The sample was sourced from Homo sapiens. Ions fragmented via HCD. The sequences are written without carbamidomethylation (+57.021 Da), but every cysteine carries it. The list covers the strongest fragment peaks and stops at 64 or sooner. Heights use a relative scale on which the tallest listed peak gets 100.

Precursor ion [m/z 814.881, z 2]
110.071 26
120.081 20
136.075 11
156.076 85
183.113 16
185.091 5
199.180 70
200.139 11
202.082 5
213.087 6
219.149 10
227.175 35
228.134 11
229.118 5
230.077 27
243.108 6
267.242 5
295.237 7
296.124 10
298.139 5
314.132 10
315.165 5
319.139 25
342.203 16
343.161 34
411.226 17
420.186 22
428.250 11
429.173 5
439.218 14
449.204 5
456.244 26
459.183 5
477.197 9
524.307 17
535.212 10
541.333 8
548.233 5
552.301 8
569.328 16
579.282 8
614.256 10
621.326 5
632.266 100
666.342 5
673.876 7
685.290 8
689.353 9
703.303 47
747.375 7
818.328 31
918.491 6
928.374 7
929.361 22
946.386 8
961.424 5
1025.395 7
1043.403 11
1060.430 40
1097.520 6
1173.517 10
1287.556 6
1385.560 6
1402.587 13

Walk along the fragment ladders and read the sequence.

The uncharged mass of the precursor at m/z 814.881 (2+) is 1627.747 Da.

y series, read from the C-terminus, starting from water plus a proton (19.018):
y1 156.076: +137.058 = H
y2 319.139: +163.063 = Y
y3 420.186: +101.047 = T
y4 535.212: +115.026 = D
y5 632.266: +97.054 = P
y6 703.303: +71.037 = A
y7 818.328: +115.025 = D
y8 946.386: +128.058 = Q
y9 1060.430: +114.044 = N
y10 1173.517: +113.087 = L/I
y11 1287.556: +114.039 = N
y12 1402.587: +115.031 = D
Between the last y ion and the whole peptide (MH+): 226.17 = a gap consistent with L/I + L/I

b-ion series, N-terminus onward, starting at 1.007 (a proton):
b2 227.175: +226.168 = a gap consistent with L/I + L/I
b3 342.203: +115.028 = D
b4 456.244: +114.041 = N
b5 569.328: +113.084 = L/I

From these steps alone: <gap 226.168>DNLNQDAPDTYH. Each L may be isoleucine.

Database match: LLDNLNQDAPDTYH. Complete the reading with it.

226.168 Da is LL, whose residues add up to 226.168.
Peptide mass: 1627.748 Da (calculated).

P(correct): 99%
Fragment matches: 632.266 -> y5; 156.076 -> y1; 199.180 -> a2; 703.303 -> y6; 1060.430 -> y9; 227.175 -> b2; 343.161 -> internal LDN; 818.328 -> y7; 230.077 -> internal DN; 456.244 -> b4; 110.071 -> immonium H; 319.139 -> y2; 929.361 -> y8-NH3; 420.186 -> y3; 569.328 -> b5; 342.203 -> b3; 439.218 -> b4-NH3; 1402.587 -> y12; 200.139 -> internal NL-CO; 428.250 -> a4; 136.075 -> immonium Y; 228.134 -> internal NL; 1043.403 -> y9-NH3; 1173.517 -> y10; 314.132 -> internal PDT; 296.124 -> internal PDT-H2O; 535.212 -> y4; 614.256 -> y5-H2O; 477.197 -> internal PDTY; 541.333 -> a5; 946.386 -> y8; 552.301 -> b5-NH3; 685.290 -> y6-H2O; 928.374 -> y8-H2O; 1385.560 -> y12-NH3; 1287.556 -> y11; 243.108 -> internal NQ; 213.087 -> internal PD; 202.082 -> internal DN-CO; 229.118 -> internal LD; 185.091 -> internal PD-CO; 429.173 -> internal NQDA; 666.342 -> b6-NH3